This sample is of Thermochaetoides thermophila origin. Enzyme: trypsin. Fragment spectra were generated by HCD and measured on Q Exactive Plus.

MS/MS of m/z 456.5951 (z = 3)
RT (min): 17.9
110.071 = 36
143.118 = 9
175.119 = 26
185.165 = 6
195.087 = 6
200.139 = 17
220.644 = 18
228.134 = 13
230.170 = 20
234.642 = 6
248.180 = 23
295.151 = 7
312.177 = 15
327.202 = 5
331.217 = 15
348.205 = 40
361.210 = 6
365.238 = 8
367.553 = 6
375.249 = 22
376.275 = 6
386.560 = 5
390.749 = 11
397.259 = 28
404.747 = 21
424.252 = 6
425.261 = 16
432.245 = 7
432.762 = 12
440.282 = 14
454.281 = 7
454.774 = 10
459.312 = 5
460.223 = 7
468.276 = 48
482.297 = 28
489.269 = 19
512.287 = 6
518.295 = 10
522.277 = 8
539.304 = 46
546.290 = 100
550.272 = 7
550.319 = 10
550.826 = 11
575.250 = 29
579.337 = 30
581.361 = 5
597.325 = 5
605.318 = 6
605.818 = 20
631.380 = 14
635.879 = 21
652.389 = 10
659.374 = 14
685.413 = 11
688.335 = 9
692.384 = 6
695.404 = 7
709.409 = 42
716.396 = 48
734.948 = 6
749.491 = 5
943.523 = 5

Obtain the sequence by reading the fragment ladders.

The precursor ion (m/z 456.5951, charge 3+) has a neutral mass of 1366.763 Da.

Stepping through the y ions from the C-terminus, beginning from water plus a proton (19.018):
y1 175.119: +156.101 = R
y2 312.177: +137.058 = H
y3 425.261: +113.084 = L/I
y4 539.304: +114.043 = N
y5 652.389: +113.085 = L/I
y6 709.409: +57.020 = G
From the final y ion to the whole peptide (MH+): 658.36 = unidentified residues

For the b series, read from the N-terminus and start from a proton (1.007):
b1 361.210: +360.203 = M with the terminal +229.16
b2 432.245: +71.035 = A
b3 489.269: +57.024 = G
b4 546.290: +57.021 = G
b5 659.374: +113.084 = L/I
b6 716.396: +57.022 = G
b8 943.523: +227.127 = a gap that may be A + R, or L/I + N, or Q + V (this step gives no order)
Gap between the last b ion and the whole peptide (MH+, less water): 406.24 = unidentified residues

Peptide: (+229.16)-MAGGIGLNIHR | calculated mass: 1366.771 Da. The mass differences alone cannot distinguish L from I.

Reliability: 99%
Annotation:
H immonium	110.071
y_1	175.119
int. GGI	228.134
whole tag	230.170
y_2-NH3	295.151
y_2	312.177
b_1	361.210
y_3	425.261
b_2	432.245
b_3	489.269
a_4	518.295
y_4-NH3	522.277
y_4	539.304
b_4	546.290
a_5	631.380
y_5	652.389
b_5	659.374
y_6-NH3	692.384
y_6	709.409
b_6	716.396
b_8	943.523